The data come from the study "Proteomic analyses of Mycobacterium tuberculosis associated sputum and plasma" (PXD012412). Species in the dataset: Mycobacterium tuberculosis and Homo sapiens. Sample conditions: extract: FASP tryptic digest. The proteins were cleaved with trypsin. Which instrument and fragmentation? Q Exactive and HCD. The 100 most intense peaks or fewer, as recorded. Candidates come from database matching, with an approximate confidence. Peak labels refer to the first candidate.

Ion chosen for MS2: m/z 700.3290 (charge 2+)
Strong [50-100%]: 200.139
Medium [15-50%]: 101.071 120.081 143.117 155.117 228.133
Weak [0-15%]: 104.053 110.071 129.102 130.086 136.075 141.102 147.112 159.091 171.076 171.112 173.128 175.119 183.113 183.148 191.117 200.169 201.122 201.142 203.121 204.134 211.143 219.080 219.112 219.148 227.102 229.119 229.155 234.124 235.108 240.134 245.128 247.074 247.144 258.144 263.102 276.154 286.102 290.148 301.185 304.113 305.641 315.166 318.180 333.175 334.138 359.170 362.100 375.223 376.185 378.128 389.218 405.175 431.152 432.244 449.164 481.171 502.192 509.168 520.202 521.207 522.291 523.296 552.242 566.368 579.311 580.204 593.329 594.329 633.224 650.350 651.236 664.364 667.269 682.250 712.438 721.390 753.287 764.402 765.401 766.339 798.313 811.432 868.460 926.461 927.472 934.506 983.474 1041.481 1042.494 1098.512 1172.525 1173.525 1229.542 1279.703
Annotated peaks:
- y1+ +K, 147.112
- y2+ +E, 276.154
- y3+ +V, 375.223
- y4+ +F, 522.291
- y5+ +A, 593.329
- y6+ +A, 664.364
- y7+ +F, 811.432
- y8+ +D, 926.461
- y9+ +D, 1041.481
- y10+ +M, 1172.525
- b2+ +(+57.02)-AV, 228.133
- b3+ +M, 359.170
- y1-H2O+, 129.102
- y1-NH3+, 130.086
- y2-H2O+, 258.144
- a1+, 101.071
- a2+, 200.139
- internal FA-CO, 191.117
- internal VE-CO, 201.122
- internal MD-CO, 219.080
- internal FA, 219.112
- internal FV-CO, 219.148
- internal VE, 229.119
- internal DF-CO, 235.108
- internal MD, 247.074
- internal FV, 247.144
- internal DF, 263.102
- internal FAA, 290.148
- internal AFV, 318.180
- internal DFA, 334.138
- internal MDD, 362.100
- internal FVE, 376.185
- internal DDF, 378.128
- internal AAFV, 389.218
- internal DFAA, 405.175
- internal DDFA, 449.164
- internal MDDF, 509.168
- M immonium, 104.053
- F immonium, 120.081
- a2+ isotope, 201.142
- y4+ isotope, 523.296
- y5+ isotope, 594.329
- y8+ isotope, 927.472
- y10+ isotope, 1173.525
Sequences that fit: {"(+57.02)-AVMDDFAAFVEK": 0.70}
Measured neutral mass: 1398.643 Da